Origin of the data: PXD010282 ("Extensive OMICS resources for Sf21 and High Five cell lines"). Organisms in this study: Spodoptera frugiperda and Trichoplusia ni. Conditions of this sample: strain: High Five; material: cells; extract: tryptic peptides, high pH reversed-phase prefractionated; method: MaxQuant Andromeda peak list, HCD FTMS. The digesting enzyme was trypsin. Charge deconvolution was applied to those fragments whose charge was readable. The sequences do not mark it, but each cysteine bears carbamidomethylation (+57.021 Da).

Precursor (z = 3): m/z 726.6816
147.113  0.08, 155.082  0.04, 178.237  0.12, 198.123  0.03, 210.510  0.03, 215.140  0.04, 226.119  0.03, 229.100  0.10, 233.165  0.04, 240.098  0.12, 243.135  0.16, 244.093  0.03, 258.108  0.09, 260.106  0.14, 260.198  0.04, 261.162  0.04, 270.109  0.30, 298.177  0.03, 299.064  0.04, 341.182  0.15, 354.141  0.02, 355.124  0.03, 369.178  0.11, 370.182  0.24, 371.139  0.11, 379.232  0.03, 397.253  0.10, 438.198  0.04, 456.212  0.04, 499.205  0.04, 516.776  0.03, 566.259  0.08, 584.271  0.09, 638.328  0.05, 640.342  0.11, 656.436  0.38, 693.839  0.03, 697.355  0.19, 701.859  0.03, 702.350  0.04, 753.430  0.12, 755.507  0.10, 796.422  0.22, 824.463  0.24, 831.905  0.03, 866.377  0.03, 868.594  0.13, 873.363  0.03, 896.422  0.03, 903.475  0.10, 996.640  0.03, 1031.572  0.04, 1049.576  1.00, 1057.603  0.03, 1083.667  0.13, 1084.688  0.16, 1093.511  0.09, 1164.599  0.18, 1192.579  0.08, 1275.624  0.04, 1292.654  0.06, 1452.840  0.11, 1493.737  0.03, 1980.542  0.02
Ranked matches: unidentified